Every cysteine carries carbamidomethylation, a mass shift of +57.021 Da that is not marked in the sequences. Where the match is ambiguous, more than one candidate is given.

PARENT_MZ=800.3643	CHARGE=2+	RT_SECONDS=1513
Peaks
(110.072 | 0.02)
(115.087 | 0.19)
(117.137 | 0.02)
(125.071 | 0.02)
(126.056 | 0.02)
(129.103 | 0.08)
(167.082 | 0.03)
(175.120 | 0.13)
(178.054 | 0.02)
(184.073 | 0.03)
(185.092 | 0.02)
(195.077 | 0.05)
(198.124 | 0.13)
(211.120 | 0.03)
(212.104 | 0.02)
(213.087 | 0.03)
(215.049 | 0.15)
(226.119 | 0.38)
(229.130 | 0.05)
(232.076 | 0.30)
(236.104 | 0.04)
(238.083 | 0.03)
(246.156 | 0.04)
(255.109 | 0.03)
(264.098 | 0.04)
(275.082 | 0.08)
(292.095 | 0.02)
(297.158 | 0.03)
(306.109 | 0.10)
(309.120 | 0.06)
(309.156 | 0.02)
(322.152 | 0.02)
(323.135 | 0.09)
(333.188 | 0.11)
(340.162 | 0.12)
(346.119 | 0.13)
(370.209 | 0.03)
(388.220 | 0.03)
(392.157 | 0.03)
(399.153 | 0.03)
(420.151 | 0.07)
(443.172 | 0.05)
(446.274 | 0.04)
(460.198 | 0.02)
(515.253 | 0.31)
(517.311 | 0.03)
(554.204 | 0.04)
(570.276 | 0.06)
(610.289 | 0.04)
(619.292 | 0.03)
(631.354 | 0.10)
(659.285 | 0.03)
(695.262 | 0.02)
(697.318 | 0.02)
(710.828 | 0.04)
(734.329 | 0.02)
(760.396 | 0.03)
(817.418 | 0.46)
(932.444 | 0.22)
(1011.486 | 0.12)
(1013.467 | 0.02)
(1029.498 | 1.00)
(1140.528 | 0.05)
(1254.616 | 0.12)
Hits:
#1 ACNPQPN(deam)GENAISAR 0.99
Mods: deamidation on N7 | Elemental formula: C63H102N22O25S | Mass error: +2.1 ppm | Bond coverage: 13 of 14 | Source protein: Putative phospholipase B-like 2 (PLBD2, Q8NHP8) | Protein positions: 494-508 | Residues the ladder does not order: A1-C2
Assigned peaks:
y1: 175.120
y2: 246.156
y3: 333.188
y4: 446.274
y5: 517.311
y6: 631.354
y7: 760.396
y8: 817.418
y9: 932.444
y10: 1029.498
y10^2: 515.253
y12: 1254.616
b2: 232.076
b3: 346.119
b4: 443.172
y2-NH3: 229.130
y10-H2O: 1011.486
y11-NH3: 1140.528
y11-H2O^2: 570.276
y12-NH3^2: 619.292
b5-NH3: 554.204
internal-PN(deam)-CO: 185.092
internal-PQ-CO: 198.124
internal-NP: 212.104
internal-PN(deam): 213.087
internal-PQ: 226.119
internal-CN: 275.082
internal-NPQ: 340.162
internal-PN(deam)GE: 399.153

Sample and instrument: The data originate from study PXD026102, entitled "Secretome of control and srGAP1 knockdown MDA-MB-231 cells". The analysed material came from Homo sapiens. Sample details: strain: MDA-MB-231; material: conditioned medium (secretome); health: breast cancer; time: 48 h conditioning. Proteolytic enzyme: trypsin. The peptides were measured on Q Exactive HF.